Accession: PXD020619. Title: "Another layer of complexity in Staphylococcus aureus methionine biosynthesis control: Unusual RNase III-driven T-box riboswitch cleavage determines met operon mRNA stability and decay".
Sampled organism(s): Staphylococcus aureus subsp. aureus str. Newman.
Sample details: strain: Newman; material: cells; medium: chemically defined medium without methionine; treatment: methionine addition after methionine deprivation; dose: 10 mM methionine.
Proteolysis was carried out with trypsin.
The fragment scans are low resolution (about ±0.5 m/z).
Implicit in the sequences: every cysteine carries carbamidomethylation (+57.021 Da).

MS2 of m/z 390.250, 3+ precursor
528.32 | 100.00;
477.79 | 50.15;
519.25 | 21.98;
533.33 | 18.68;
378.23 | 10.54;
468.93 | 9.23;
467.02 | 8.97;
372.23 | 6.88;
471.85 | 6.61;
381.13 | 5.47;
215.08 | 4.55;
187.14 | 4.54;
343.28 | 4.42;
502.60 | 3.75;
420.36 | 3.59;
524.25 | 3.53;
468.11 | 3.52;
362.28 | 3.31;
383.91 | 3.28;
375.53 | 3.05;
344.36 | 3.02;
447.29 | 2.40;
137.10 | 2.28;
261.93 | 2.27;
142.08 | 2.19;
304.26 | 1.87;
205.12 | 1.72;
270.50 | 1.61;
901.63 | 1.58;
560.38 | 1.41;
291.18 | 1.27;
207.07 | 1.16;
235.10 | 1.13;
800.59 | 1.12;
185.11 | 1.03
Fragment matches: 420.36 y7++; 477.79 y8++ +D; 528.32 y9++ +T; 215.08 b2 +IT; 137.10 y1-H2O; 468.93 y8-H2O++; 519.25 y9-H2O++; 187.14 a2
Plausible peptides:
  ITDAIDK[Label:13C(6)15N(2)]LK[Label:13C(6)15N(2)]K[Label:13C(6)15N(2)] [99%]
Mods: a heavy SILAC label on K7, a heavy SILAC label on K9 and a heavy SILAC label on K10
Intensity explained: 65%
Backbone bonds with an ion: 3 of 9
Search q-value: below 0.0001
Stretches of unproven order: A4-K10